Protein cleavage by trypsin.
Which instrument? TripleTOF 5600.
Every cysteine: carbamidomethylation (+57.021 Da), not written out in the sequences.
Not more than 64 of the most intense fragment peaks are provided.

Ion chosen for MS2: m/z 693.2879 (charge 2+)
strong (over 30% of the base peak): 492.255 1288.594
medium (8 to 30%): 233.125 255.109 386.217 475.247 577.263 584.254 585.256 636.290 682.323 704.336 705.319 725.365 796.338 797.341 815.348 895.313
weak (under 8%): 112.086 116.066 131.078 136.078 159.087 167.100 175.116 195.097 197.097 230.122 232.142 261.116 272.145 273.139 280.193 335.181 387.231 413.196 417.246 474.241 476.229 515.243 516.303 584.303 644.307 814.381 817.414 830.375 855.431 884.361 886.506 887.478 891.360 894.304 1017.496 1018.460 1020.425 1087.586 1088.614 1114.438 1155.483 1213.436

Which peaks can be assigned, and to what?
y1 175.116; y2 232.142; y4 492.255; y6 704.336; y9 1114.438; b4 515.243; b7 894.304; y8-98 830.375; b2-17 255.109; b5-98 584.254; b7-98 796.338; precursor-98(2+) 644.307; imm(R-17) 112.086; imm(Y) 136.078

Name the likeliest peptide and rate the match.
  DRWGS(ph)PDPYGR: very high, 99%

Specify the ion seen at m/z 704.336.
At m/z 704.336 the ion is y6, which denotes the last 6 residues (PDPYGR), charge 1+.